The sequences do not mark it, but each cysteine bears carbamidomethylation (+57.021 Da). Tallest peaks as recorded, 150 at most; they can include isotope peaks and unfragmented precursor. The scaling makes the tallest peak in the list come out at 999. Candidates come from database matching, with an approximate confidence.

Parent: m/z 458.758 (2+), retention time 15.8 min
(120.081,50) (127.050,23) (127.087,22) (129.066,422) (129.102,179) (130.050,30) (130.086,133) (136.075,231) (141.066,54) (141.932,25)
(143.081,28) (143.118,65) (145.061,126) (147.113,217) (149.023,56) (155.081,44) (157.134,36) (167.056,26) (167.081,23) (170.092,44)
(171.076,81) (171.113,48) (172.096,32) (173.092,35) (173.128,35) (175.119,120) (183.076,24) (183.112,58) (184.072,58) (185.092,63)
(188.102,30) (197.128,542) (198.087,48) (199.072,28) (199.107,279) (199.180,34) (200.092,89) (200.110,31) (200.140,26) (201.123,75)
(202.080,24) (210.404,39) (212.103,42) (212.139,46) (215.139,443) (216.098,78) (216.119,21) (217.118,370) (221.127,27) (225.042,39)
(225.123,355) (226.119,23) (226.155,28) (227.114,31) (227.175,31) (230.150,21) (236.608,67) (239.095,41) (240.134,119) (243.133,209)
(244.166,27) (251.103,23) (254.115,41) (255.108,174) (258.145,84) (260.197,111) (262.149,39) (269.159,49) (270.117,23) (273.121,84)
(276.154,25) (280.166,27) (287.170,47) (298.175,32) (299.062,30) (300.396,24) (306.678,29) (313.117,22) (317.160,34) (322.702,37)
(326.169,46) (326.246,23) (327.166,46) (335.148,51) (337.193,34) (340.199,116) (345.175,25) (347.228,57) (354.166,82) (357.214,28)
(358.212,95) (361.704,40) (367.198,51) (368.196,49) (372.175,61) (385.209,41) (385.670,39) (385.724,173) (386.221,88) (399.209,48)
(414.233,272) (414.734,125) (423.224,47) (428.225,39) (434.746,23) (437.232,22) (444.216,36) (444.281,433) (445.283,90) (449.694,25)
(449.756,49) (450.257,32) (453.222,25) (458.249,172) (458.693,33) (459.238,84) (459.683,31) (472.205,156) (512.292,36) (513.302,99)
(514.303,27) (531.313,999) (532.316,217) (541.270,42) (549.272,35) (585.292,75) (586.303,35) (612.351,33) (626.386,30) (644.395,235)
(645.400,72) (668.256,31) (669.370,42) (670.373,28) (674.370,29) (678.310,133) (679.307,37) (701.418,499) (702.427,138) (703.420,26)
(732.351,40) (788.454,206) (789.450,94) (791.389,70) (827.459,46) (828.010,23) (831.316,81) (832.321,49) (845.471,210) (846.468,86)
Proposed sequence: AGSGISPSLK [secure]
Modifications: none | Backbone bonds with an ion: 9 of 9 | Observed mass: 915.501 Da | Specificity: one end was not made by the enzyme
Annotation:
127.050: int GS-H2O
129.066: b2
129.102: y1-H2O
130.086: y1-NH3
143.118: int GI-CO
145.061: int GS
147.113: y1
167.081: int SP-H2O
171.113: int GI
173.128: int IS-CO
183.112: int IS-H2O
184.072: int GSG-H2O
185.092: int SP
188.102: a3
198.087: b3-H2O
201.123: int IS
202.080: int GSG
216.098: b3
240.134: int SGI-H2O
255.108: b4-H2O
258.145: int SGI
260.197: y2
273.121: b4
280.166: int ISP-H2O
298.175: int ISP
322.702: y6++
345.175: int SGIS
347.228: y3
368.196: b5-H2O
385.209: int ISPS
385.724: y8-H2O++
414.233: y9-H2O++
414.734: y9-H2O++ iso1
444.281: y4
445.283: y4 iso1
449.756: precursor-H2O++
450.257: precursor-H2O++ iso1
513.302: y5-H2O
514.303: y5-H2O iso1
531.313: y5
532.316: y5 iso1
626.386: y6-H2O
644.395: y6
645.400: y6 iso1
701.418: y7
702.427: y7 iso1
788.454: y8
827.459: y9-H2O
845.471: y9
846.468: y9 iso1

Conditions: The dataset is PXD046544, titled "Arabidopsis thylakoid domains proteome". Taxonomy: Arabidopsis thaliana. Sample conditions: strain: Col-0; genotype: wild type; material: thylakoid grana fraction. Digestion: trypsin. Spectra from Q Exactive, fragmentation method HCD.